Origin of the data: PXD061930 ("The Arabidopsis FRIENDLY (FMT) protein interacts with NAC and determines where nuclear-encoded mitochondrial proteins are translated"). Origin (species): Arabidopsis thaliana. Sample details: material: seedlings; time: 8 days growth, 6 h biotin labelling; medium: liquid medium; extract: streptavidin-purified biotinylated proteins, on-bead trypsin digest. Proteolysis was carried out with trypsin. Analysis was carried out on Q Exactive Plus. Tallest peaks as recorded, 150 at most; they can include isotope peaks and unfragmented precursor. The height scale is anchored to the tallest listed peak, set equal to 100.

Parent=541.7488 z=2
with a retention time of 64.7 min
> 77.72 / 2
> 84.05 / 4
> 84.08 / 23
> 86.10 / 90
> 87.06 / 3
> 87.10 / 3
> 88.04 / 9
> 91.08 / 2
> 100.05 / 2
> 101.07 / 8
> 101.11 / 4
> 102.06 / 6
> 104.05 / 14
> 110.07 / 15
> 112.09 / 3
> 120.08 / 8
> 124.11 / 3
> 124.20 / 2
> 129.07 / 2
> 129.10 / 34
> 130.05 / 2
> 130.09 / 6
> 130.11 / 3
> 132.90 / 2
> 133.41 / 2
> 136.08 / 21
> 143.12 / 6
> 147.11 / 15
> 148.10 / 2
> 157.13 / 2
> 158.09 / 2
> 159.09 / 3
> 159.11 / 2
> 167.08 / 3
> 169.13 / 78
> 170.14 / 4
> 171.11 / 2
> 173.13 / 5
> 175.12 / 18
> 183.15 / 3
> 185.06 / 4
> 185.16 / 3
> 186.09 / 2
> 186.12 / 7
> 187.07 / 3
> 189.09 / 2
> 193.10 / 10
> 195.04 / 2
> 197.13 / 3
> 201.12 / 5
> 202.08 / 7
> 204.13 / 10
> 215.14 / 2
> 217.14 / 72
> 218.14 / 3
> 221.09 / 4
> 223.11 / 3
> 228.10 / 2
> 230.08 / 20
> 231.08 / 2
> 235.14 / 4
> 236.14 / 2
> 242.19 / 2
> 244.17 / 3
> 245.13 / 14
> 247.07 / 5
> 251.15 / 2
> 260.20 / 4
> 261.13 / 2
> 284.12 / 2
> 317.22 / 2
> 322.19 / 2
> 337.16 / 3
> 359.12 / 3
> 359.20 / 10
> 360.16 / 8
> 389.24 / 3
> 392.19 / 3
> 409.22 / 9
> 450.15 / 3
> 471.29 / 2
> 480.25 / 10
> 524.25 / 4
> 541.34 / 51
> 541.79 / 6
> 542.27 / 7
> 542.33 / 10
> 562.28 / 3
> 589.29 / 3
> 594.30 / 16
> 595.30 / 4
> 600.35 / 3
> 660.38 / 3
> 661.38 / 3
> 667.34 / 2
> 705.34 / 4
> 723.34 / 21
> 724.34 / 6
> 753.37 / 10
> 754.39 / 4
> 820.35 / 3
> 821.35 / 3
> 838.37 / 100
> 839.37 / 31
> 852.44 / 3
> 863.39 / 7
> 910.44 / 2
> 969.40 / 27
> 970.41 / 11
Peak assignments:
y7 838.37
Imm-L/I 86.10
a2 217.14
y7 isotope 839.37
y8 969.40
y6 723.34
y1 175.12
y5 594.30
Imm-M 104.05
b2 245.13
y8 isotope 970.41
y4 480.25
Imm-D 88.04
y3 409.22
b3 360.16
Imm-F 120.08
y6 isotope 724.34
Imm-E 102.06
int. MD 247.07
Imm-E-H2O 84.05
y6-H2O 705.34
y5 isotope 595.30
y7-H2O 820.35
Imm-L/I isotope 87.10
Imm-R-NH3 112.09
a2 isotope 218.14
Imm-N 87.06
y3-NH3 392.19
int. DEN 359.12
y2 322.19
y1-NH3 158.09
int. NA 186.09
Best hit: LMDENASFR
Probability correct: 99%
Mods: none
Explained intensity: 50%
Backbone bonds with an ion: 8 of 8